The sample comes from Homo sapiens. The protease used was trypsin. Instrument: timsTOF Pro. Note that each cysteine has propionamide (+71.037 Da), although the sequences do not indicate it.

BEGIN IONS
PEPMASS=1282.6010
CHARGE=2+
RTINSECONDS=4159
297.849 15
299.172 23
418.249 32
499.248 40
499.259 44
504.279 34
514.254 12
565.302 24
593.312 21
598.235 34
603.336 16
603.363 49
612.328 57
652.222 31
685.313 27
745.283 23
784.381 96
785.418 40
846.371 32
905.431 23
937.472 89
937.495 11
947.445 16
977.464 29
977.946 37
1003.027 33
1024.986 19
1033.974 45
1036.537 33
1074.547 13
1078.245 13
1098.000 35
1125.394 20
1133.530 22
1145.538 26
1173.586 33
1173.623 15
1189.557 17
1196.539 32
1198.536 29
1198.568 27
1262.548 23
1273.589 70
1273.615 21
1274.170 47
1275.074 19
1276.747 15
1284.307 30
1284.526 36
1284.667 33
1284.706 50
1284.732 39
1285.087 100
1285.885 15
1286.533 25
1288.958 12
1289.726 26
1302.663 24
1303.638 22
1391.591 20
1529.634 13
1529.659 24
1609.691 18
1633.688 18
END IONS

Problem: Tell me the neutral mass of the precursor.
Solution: It is 2563.187 Da, since (m/z − 1.00728) × 2 gives that value.

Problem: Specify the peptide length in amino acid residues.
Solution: 23 residues in total.

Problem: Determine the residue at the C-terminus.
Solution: Arginine, written R.

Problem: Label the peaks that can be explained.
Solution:
mz,ion
504.279,y4+
603.336,y5+
937.472,y8+
1036.537,y9+
1173.586,y10+
1302.663,y11+
1098.000,y19++
299.172,b3+
499.248,b5+
612.328,b6+
784.381,b8+
947.445,b9+
1133.530,b11+
1262.548,b12+
1391.591,b13+
1609.691,b15-H2O+
1273.589,p-H2O++

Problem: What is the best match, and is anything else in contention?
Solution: AVQAELGDYDAEEHVGNYVSELR
Certainty: firm, 99%
Not ruled out: n/a

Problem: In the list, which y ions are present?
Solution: y4, y5, y8, y9, y10, y11 and y19.

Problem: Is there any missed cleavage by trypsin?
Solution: Missed sites: 0.

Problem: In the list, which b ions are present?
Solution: b3, b5, b6, b8, b9, b11, b12 and b13.

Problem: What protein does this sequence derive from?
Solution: Band 4.1-like protein 1 (EPB41L1, Q9H4G0), residues 219 to 241.